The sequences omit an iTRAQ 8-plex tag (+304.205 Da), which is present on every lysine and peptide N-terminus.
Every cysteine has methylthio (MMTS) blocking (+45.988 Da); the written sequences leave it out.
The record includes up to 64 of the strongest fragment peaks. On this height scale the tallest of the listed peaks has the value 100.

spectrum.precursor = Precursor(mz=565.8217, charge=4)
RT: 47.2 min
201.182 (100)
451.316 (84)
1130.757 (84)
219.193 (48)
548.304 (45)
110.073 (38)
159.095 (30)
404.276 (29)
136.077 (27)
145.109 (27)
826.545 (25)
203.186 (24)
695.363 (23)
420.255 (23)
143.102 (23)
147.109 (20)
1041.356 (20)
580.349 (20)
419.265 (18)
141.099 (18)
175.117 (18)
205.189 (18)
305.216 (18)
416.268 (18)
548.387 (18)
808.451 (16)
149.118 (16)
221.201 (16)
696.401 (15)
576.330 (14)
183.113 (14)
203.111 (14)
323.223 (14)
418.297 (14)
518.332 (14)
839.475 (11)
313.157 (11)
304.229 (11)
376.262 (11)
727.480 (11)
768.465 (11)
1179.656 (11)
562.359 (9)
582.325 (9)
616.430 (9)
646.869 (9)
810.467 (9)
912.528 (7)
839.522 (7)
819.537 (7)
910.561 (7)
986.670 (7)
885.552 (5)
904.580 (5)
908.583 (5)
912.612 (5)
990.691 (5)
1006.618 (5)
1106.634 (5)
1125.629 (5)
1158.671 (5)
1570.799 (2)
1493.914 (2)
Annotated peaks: 451.316 -> y1; 110.073 -> imm H; 420.255 -> b5++; 580.349 -> y2; 768.465 -> b4; 1179.656 -> b8; 562.359 -> y2-H2O; 646.869 -> b9++
Peptide call: NVHLAPGWLM[Oxidation]QLEK
Est. probability: 0.99
Modifications: oxidation on M10
Chemical formula: C89[13C]14H166N26[15N]2O26S
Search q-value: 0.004
Observed mass: 2259.258 Da

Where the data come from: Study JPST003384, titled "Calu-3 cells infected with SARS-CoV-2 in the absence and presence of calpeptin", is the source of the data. Sample source (organism): Homo sapiens. Sample conditions: strain: Calu-3; material: cells. The proteins were cleaved with trypsin. The data come from TripleTOF 5600.